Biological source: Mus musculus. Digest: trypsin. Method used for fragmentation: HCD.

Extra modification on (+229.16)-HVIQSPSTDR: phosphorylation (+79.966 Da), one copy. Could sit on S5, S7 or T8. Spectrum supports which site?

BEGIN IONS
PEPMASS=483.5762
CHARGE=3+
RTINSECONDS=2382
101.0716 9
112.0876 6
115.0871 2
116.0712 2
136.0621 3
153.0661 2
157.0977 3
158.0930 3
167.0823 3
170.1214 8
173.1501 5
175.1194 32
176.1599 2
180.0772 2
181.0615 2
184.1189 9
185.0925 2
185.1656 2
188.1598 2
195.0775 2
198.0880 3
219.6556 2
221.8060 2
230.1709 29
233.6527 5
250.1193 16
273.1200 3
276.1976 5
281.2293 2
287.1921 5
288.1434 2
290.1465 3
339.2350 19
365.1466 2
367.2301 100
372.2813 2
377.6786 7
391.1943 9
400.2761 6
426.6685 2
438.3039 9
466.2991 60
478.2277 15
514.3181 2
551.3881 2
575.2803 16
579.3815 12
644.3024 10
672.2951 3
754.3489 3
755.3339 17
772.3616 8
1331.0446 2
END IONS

It sits on S5: (+229.16)-HVIQS(+79.97)PSTDR. The signal assigned to y5++ at 288.1434, y4 at 478.2277 and y5 at 575.2803 is compatible with S5 and not with S7. The signal assigned to y3 at 391.1943, y4 at 478.2277 and y5 at 575.2803 is compatible with S5 and not with T8.

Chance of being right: 99%
Assignments: 101.0716 Imm-Q, 112.0876 Imm-R-NH3, 157.0977 int(PS-CO), 158.0930 y1-NH3, 167.0823 int(PS-H2O), 175.1194 y1, 184.1189 b1++, 185.0925 int(PS), 230.1709 cleaved tag, 233.6527 b2++, 273.1200 y2-NH3, 288.1434 y5++, 290.1465 y2, 339.2350 a1, 367.2301 b1, 391.1943 y3, 426.6685 y7-H2O++, 438.3039 a2, 466.2991 b2, 478.2277 y4, 551.3881 a3, 575.2803 y5, 579.3815 b3, 644.3024 y6-H3PO4, 772.3616 y7-H3PO4